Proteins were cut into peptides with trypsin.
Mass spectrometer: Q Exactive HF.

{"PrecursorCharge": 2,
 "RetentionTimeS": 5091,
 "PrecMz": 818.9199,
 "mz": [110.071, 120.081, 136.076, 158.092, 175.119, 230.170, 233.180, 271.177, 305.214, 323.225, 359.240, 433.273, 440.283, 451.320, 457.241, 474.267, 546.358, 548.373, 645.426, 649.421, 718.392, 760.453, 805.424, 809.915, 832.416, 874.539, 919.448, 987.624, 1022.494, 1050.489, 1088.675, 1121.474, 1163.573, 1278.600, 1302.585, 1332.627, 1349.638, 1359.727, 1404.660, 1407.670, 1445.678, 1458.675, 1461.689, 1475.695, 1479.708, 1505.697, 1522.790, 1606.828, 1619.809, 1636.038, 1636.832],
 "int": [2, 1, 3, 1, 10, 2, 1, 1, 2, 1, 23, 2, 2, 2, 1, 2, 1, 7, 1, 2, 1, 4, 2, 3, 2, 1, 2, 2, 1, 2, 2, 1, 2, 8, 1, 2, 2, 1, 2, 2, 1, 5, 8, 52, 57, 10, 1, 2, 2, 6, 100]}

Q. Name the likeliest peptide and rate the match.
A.
* [TMTpro]-GGYSYSMLDAIR (0.99)

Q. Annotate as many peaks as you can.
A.
1636.832,prec
359.240,y3
175.119,y1
1278.600,b9
136.076,immonium Y
809.915,prec-H2O²⁺
1349.638,b10
832.416,b5
805.424,y7
919.448,b6
1050.489,b7
474.267,y4
1163.573,b8
305.214,whole tag
718.392,y6
158.092,y1-NH3
457.241,y4-NH3
271.177,y2-NH3
1022.494,a7

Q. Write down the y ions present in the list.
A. y1, y3, y4, y6 and y7.

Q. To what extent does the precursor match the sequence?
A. From the calculated m/z, 818.9198, an error of +0.1 ppm follows.

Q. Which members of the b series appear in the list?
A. b5, b6, b7, b8, b9 and b10.